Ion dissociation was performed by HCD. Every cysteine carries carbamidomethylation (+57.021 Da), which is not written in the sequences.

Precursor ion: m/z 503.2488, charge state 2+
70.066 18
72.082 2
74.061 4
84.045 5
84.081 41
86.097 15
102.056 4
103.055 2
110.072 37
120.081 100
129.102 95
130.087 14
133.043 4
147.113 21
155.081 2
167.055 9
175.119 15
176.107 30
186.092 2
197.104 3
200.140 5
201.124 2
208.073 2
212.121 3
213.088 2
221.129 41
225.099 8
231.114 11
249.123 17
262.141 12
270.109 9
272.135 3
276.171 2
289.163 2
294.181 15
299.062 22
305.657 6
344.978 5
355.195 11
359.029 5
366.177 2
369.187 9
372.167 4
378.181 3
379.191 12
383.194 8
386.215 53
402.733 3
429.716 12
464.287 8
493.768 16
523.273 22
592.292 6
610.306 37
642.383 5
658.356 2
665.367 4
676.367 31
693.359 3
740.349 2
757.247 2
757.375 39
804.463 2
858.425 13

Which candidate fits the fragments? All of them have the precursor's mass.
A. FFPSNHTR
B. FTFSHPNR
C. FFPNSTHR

B

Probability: 99%
Assignments:
175.119	y1
289.163	y2
386.215	y3
523.273	y4
262.141	y4²⁺
610.306	y5
305.657	y5²⁺
757.375	y6
379.191	y6²⁺
858.425	y7
429.716	y7²⁺
249.123	b2
272.135	y2-NH3
369.187	y3-NH3
592.292	y5-H2O
740.349	y6-NH3
231.114	b2-H2O
378.181	b3-H2O
221.129	a2
197.104	internal-SH-CO
225.099	internal-SH
372.167	internal-FSH
70.066	immonium P
74.061	immonium T
110.072	immonium H
120.081	immonium F